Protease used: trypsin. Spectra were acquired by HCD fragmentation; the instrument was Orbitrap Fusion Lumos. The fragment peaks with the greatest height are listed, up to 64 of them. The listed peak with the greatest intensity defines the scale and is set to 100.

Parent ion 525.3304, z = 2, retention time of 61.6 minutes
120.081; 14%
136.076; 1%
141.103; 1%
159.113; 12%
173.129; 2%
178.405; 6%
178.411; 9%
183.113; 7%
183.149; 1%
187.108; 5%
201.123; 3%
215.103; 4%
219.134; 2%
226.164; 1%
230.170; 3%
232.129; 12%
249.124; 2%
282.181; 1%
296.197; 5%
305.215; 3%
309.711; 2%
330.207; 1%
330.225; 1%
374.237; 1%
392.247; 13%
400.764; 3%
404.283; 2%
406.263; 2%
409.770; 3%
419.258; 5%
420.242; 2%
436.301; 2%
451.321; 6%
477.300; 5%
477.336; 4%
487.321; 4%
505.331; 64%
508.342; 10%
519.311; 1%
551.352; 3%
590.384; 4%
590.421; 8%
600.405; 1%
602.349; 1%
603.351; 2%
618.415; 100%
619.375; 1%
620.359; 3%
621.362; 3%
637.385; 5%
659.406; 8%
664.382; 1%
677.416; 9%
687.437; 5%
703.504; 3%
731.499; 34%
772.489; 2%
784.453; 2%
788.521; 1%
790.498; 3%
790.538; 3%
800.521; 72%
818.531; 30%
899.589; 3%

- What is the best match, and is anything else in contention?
  [+304.2071]-SLLLSVN (prob. 95%)

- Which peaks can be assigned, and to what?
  {"internal-SV-CO": 159.11, "internal-LS-CO": 173.13, "internal-LS-H2O": 183.11, "internal-SV": 187.11, "internal-LS": 201.12, "y_2-NH3": 215.10, "y_2": 232.13, "intact tag": 305.22, "b_1": 392.25, "a_2": 477.34, "b_2-H2O": 487.32, "b_2": 505.33, "a_3": 590.42, "b_3-H2O": 600.41, "b_3": 618.42, "a_4": 703.50, "b_4": 731.50, "a_5": 790.54, "b_5-H2O": 800.52, "b_5": 818.53, "b_6-H2O": 899.59}

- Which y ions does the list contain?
  y2.